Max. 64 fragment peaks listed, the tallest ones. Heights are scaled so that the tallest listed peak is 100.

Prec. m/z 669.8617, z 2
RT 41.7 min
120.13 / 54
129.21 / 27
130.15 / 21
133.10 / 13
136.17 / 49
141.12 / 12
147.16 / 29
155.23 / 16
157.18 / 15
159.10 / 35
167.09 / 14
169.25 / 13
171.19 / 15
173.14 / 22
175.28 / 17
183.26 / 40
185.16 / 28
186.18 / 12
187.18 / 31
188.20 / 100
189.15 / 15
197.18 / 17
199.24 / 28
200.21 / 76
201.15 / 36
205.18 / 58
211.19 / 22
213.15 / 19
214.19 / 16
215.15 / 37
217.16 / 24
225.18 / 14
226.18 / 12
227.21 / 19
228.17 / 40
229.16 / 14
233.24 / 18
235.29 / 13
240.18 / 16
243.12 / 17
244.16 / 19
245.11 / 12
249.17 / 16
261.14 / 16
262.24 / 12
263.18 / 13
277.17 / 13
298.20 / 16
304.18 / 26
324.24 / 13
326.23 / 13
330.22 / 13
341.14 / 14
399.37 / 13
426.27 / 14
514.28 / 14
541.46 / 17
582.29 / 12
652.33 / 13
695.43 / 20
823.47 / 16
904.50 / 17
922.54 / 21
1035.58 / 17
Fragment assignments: 205.18: y1, 304.18: y2, 228.17: b2, 341.14: b3, 823.47: b8, 922.54: b9, 1035.58: b10, 187.18: y1-H2O, 211.19: b2-NH3, 324.24: b3-NH3, 582.29: b6-NH3, 904.50: b9-H2O, 200.21: a2, 514.28: a5, 399.37: y3-H2O or y7^2, 159.10: imm W
Match: NLINSGHSVIVW, firm, 99%
PTMs: none | Calculated mass: 1337.7092 Da | Precursor mass error: -0.3 ppm | Bond coverage: 6 of 11 | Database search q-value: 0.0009 | Protein match: Cytokine-like nuclear factor N-PAC (LOC550663, A0A7M7TFK2) | Species: Apis mellifera | Neutral mass: 1337.709 Da | Specificity: one end was not made by the enzyme | Order not shown by the fragments: N1-L2, N4-S8

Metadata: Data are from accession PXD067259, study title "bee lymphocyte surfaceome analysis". The sample is from Apis mellifera. Peptides were produced with trypsin as the protease. The instrument in this experiment was Orbitrap Exploris 240; ions were fragmented by HCD. Fragment m/z values are accurate only to about 0.5.